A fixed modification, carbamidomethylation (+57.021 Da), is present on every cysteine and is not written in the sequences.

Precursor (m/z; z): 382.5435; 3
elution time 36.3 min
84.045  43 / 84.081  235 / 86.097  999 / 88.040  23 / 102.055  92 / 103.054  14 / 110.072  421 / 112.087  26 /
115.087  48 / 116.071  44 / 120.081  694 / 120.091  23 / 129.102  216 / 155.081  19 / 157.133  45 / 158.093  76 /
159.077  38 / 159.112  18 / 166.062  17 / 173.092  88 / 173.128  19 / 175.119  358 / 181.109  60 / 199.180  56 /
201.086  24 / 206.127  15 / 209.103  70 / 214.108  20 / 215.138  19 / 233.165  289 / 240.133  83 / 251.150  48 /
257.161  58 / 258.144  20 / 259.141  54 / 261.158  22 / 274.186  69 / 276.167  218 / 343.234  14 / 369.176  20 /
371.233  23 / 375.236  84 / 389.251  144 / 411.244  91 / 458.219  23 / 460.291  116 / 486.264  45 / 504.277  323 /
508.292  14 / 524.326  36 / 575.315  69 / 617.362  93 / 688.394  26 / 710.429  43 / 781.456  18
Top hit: AEKELDALTR (confidence 99%)
Molecular formula: C48H84N14O18; Precursor error: -0.1 ppm; Order taken from the database: A1-E2, K3-E4
Peak assignments:
m/z 175.119: y1
m/z 276.167: y2
m/z 389.251: y3
m/z 460.291: y4
m/z 575.315: y5
m/z 688.394: y6
m/z 201.086: b2
m/z 458.219: b4
m/z 486.264: b9(2+)
m/z 158.093: y1-NH3
m/z 259.141: y2-NH3
m/z 173.092: a2
m/z 84.045: imm. E-H2O
m/z 84.081: imm. K-NH3
m/z 86.097: imm. L/I
m/z 88.040: imm. D
m/z 102.055: imm. E
m/z 112.087: imm. R-NH3

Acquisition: Organism(s): Microbacterium sp. LEw-1055. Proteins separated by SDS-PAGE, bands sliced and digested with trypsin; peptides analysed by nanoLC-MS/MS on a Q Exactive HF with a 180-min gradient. Sample details: strain: Viu22. Digestion of the proteins employed trypsin. Data acquired on Q Exactive HF.